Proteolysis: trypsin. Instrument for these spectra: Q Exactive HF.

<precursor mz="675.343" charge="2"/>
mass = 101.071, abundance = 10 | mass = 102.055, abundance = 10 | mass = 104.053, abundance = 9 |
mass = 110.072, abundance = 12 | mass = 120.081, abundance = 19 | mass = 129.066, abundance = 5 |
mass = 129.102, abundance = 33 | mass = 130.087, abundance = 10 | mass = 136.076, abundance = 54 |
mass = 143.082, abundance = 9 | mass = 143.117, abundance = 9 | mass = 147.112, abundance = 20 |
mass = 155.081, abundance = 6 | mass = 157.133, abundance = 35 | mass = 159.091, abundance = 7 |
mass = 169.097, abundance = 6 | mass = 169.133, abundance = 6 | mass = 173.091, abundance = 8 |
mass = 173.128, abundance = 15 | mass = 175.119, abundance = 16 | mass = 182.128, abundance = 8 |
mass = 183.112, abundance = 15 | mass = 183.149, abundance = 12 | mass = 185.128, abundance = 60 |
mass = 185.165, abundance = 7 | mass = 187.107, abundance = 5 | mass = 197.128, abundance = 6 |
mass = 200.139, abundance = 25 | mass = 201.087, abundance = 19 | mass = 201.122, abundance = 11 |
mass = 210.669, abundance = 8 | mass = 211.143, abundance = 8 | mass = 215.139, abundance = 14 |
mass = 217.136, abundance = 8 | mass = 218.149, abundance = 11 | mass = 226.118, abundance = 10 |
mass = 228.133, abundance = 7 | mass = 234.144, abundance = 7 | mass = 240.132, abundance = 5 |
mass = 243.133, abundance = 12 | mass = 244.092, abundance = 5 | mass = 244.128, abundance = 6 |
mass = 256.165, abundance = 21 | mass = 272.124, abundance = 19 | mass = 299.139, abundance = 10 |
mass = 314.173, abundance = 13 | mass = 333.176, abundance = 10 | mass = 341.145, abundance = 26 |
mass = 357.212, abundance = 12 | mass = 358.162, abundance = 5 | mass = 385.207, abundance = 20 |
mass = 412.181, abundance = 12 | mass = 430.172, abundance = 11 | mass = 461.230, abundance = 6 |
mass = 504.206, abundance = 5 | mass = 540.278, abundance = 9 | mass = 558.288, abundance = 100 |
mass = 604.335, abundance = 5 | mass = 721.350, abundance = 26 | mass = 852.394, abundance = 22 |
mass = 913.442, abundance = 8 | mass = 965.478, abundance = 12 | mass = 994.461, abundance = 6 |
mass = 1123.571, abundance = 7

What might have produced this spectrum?
IAAEIMYPGADAK
Conf.: 0.99

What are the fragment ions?
558.29 = y6, 185.13 = b2, 136.08 = imm(Y), 157.13 = a2, 129.10 = y1-H2O, 341.15 = int PGAD, 721.35 = y7, 200.14 = y2-H2O, 852.39 = y8, 256.17 = b3, 385.21 = b4, 147.11 = y1, 201.09 = int AE, 272.12 = int AAE, 215.14 = int EI-CO, 314.17 = int AEI, 412.18 = int PGADA, 357.21 = a4, 243.13 = int EI, 965.48 = y9, 201.12 = y2-NH3, 218.15 = y2, 130.09 = y1-NH3, 333.18 = y3, 101.07 = int GA-CO, 102.06 = imm(E), 226.12 = int PGA, 540.28 = y6-H2O, 143.08 = int AA, 104.05 = imm(M), 173.09 = int AE-CO, 155.08 = int PG, 461.23 = y5, 129.07 = int GA, 244.09 = int GAD

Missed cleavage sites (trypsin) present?
None.